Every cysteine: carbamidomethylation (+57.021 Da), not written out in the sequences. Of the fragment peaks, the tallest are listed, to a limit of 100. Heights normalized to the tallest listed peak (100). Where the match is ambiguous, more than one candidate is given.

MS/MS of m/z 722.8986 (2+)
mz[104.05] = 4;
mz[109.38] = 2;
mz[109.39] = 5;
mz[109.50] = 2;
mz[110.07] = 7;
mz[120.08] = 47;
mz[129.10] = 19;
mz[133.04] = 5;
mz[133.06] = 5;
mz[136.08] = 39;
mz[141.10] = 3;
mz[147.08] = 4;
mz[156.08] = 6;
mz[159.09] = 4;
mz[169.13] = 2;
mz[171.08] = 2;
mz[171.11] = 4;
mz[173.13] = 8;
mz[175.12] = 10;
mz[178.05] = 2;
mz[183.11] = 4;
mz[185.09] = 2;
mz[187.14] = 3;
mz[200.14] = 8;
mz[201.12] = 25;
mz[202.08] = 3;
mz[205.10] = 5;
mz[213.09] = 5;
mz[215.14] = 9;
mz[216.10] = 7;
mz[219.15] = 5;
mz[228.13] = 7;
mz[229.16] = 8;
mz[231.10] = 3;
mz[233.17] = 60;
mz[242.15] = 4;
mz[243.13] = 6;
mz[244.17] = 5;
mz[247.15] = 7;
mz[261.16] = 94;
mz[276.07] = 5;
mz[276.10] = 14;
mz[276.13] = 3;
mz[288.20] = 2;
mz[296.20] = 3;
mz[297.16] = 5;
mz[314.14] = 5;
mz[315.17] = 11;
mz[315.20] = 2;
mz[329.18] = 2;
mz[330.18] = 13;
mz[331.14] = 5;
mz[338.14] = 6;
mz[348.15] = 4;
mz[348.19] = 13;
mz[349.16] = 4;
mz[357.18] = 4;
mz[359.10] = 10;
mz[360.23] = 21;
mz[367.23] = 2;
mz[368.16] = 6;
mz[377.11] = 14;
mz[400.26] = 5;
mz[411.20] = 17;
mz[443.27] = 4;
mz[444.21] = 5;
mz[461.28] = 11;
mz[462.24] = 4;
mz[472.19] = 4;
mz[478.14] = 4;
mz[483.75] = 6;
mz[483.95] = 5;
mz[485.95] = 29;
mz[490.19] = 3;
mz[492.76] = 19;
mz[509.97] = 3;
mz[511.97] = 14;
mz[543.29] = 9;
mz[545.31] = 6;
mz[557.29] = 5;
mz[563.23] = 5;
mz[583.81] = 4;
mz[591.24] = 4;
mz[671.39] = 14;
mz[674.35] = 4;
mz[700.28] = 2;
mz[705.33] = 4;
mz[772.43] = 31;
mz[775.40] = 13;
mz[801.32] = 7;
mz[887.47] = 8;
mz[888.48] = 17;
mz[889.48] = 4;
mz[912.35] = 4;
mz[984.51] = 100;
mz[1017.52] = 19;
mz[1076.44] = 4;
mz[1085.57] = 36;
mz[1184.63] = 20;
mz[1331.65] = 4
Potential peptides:
* ISNIELTEGEIAR	fairly confident, 90%
Modified residues: none; Calculated mass: 1443.7569 Da; Cleavages seen: 8 of 12; Source protein: Ig-like domain-containing protein (NEMVEDRAFT_v1g81070, A7RGM2); Neutral mass: 1443.783 Da; Order taken from the database: I1-S2, G9-A12
Identified fragments: {"a2": 173.13, "y1": 175.12, "b2-18": 183.11, "b2": 201.12, "b3-18": 297.16, "b3": 315.17, "y5": 545.31, "b5": 557.29, "y6": 674.35, "y7": 775.40, "y8": 888.48, "y9": 1017.52}

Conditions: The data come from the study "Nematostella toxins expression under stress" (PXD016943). Organism of origin: Nematostella vectensis. The sample: material: whole polyps (3 females pooled); strain: North Carolina population; treatment: control (20 °C, normal conditions). Proteolytic enzyme: trypsin. Fragmentation: HCD; instrument: Q Exactive.